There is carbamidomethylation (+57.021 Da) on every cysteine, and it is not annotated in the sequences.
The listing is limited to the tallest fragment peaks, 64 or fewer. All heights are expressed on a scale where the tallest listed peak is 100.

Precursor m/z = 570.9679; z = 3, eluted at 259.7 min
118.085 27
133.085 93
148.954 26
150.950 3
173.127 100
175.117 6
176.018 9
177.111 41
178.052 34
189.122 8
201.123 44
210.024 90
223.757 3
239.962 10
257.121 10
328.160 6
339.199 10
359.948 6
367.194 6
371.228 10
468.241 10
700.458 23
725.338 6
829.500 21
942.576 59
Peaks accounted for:
ion	m/z
y1+	118.09
b5+	468.24
a4+	339.20
y2+	189.12
b4+	367.19
b7+	725.34
Ranking:
1) (pyro)-QAAITQEISEIVGGAAAV	0.90
Modified residues: cyclisation to pyroglutamate on the N-terminus
Precursor mass error: -1.0 ppm
Share of listed intensity explained: 10%
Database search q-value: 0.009
Protein: ATP synthase gamma chain (atpG, Q88BX3)
Position in protein: 269-286
Protein's organism: Pseudomonas putida
Measured neutral mass: 1709.882 Da

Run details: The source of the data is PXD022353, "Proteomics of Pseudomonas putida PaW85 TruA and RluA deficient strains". The sample derives from Pseudomonas putida KT2440. Recorded for this sample: strain: PaW85 (KT2440 isogenic); material: whole cells; genotype: rluA deletion; medium: M9 glucose + casamino acids; time: mid-log phase. Digestion was done with trypsin. These spectra were measured on LTQ Orbitrap XL.